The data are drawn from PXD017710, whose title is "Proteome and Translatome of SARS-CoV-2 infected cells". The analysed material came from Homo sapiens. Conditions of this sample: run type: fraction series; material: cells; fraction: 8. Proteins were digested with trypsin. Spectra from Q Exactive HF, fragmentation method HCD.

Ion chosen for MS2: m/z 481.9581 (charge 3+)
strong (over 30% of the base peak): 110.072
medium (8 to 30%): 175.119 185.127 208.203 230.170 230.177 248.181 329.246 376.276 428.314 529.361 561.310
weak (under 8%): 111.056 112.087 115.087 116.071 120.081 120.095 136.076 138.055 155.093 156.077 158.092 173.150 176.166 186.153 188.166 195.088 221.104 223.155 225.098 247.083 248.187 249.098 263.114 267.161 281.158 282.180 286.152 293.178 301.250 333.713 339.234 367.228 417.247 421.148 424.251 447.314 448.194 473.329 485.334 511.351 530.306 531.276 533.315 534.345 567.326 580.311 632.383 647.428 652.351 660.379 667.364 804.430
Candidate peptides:
* [TMT6plex]-HGHVHLSAK[TMT6plex] [confident]
Molecular formula: C59[13C]8H108N18[15N]2O15; Error: +0.9 ppm; Protein match: Nuclear pore membrane glycoprotein 210 (NUP210, Q8TEM1); Residues: 626-634; Organism: Homo sapiens; Residues whose order the peaks leave open: none
Peaks accounted for: immonium H 110.072; intact tag 230.170; b3 561.310; y1 376.276; y3 534.345; b1 367.228; b4 660.379; a4 632.383; y4 647.428; b3++ 281.158; a3 533.315; b2 424.251; y2 447.314; a1 339.234